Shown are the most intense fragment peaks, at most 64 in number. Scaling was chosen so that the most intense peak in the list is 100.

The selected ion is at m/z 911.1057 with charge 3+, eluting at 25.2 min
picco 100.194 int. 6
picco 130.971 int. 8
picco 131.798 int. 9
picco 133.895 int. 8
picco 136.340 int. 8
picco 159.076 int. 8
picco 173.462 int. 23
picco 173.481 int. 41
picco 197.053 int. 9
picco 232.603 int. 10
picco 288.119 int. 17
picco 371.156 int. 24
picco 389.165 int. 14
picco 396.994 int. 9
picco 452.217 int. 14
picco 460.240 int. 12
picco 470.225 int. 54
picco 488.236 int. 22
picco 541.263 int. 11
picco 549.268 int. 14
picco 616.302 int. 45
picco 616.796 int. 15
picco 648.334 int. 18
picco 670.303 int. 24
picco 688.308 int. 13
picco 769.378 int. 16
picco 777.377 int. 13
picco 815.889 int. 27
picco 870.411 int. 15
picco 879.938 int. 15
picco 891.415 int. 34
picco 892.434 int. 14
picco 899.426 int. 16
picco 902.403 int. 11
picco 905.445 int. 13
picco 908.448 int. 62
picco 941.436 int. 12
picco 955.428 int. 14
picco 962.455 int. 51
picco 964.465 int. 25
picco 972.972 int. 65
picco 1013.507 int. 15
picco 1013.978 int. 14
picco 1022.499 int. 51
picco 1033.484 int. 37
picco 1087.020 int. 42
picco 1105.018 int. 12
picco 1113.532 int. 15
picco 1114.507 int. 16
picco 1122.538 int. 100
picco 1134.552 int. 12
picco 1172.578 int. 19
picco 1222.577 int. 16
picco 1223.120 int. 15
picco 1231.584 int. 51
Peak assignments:
m/z 159.076: b2
m/z 288.119: b3
m/z 371.156: b4-H2O
m/z 389.165: b4
m/z 460.240: a5
m/z 470.225: b5-H2O
m/z 488.236: b5
m/z 541.263: b6-H2O
m/z 549.268: y5
m/z 616.302: y12^2
m/z 648.334: y6
m/z 670.303: b7-H2O
m/z 688.308: b7
m/z 769.378: b8-H2O
m/z 777.377: y7
m/z 815.889: y16^2
m/z 879.938: y17^2
m/z 891.415: y8
m/z 899.426: y18-H2O^2
m/z 905.445: prec-NH3^3
m/z 908.448: y18^2
m/z 955.428: b10-H2O
m/z 962.455: y9
m/z 964.465: y19-NH3^2
m/z 972.972: y19^2
m/z 1013.507: y20-H2O^2
m/z 1013.978: y20-NH3^2
m/z 1022.499: y20^2
m/z 1033.484: y10
m/z 1087.020: y21^2
m/z 1113.532: y22-H2O^2
m/z 1122.538: y22^2
m/z 1134.552: y11
m/z 1222.577: y24^2
m/z 1231.584: y12
ID: SAETVAEVEGKPTSNPTAANEVNNSSK
Posterior probability: 99%
Other candidates: none
Precursor mass error: +0.3 ppm

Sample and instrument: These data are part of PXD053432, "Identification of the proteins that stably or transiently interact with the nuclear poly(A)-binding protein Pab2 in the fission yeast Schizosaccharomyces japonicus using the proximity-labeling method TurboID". This sample is of Schizosaccharomyces japonicus origin. The study asks which proteins stably or transiently associate with the nuclear poly(A)-binding protein Pab2 in fission yeast Schizosaccharomyces japonicus, as part of work on Pab2's role in centromeric heterochromatin. Biotinylated proteins from a strain expressing Pab2-TurboID were compared with those from the untagged parental strain. Sample details: material: vegetative cells; genotype: Pab2-TurboID fusion; treatment: bait: Pab2-TurboID proximity labeling; extract: streptavidin enrichment of biotinylated proteins. The digest was prepared with trypsin. Measured on Orbitrap Fusion (HCD).